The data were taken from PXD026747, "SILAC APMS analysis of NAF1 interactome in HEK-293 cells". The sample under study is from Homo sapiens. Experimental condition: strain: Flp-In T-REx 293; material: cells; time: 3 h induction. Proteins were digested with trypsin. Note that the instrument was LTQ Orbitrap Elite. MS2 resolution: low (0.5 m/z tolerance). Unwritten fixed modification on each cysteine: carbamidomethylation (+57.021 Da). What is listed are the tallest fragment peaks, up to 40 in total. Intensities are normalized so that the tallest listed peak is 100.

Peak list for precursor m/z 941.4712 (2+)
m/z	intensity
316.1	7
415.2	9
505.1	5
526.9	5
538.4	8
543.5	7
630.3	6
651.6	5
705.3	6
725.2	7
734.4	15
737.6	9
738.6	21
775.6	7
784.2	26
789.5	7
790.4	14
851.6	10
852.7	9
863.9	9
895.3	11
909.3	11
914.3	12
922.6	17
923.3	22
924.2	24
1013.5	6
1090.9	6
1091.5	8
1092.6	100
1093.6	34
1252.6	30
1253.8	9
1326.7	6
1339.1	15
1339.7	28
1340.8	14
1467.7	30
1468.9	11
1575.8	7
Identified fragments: 538.4 y5 | 738.6 y7 | 851.6 y8 | 1092.6 y11 | 1252.6 y12 | 1339.7 y13 | 1467.7 y14 | 734.4 y14++ | 784.2 y15++ | 316.1 b3 | 415.2 b4 | 543.5 b5 | 630.3 b6 | 790.4 b7 | 1575.8 b15 | 1013.5 b10-H2O | 1326.7 b13-H2O | 1093.6 y11 isotope | 1253.8 y12 isotope | 1340.8 y13 isotope | 1468.9 y14 isotope
First choice: DSLVQSCPGSLSLCAGVK(+4) (confident, 99%)
Molecular formula: C77H128[2H]4N22O28S2
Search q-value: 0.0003
Protein: Serine/arginine repetitive matrix protein 2 (SRRM2, Q9UQ35)
Residues: 1023-1040
Organism: Homo sapiens
Observed mass: 1880.928 Da
Stretches of unproven order: D1-L3, P8-S10, S12-L13, C14-A15, G16-K18